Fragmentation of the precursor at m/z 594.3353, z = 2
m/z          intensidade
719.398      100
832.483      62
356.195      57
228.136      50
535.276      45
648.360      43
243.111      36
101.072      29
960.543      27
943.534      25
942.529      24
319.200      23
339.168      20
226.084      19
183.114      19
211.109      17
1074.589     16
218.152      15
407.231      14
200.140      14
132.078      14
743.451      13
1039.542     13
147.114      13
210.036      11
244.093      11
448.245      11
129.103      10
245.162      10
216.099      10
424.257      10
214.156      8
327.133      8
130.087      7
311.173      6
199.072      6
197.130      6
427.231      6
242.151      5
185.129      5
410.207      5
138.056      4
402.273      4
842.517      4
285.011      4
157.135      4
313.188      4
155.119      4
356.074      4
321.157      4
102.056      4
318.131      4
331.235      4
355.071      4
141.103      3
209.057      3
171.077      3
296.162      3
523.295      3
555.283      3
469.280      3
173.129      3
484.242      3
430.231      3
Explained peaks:
147.114	y1 +K
218.152	y2 +A
319.200	y3 +T
448.245	y4 +E
535.276	y5 +S
648.360	y6 +L
719.398	y7 +A
832.483	y8 +L
960.543	y9 +Q
1074.589	y10 +N
228.136	b2 +IN
356.195	b3 +Q
469.280	b4 +L
129.103	y1-H2O
130.087	y1-NH3
430.231	y4-H2O
942.529	y9-H2O
211.109	b2-NH3
339.168	b3-NH3
523.295	b5-NH3
200.140	a2
157.135	internal-LA-CO
185.129	internal-LA
214.156	internal-QL-CO
242.151	internal-QL
243.111	internal-NQ
313.188	internal-QLA
318.131	internal-SET
427.231	internal-NQLA
101.072	imm Q
102.056	imm E
943.534	y9-H2O iso1
Likeliest peptide: INQLALSETAK
Match probability: 99%
Formula: C51H90N14O18
Monoisotopic mass: 1186.6558 Da
Precursor error: +0.2 ppm
Matched intensity: 75%
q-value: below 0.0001
Source protein: Uncharacterized protein YdcI (ydcI, O31489)

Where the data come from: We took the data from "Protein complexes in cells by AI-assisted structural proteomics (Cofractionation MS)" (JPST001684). Sample species: Bacillus subtilis subsp. subtilis str. 168. Sample details: strain: 168. Proteolytic enzyme: trypsin. The instrument in this experiment was Q Exactive.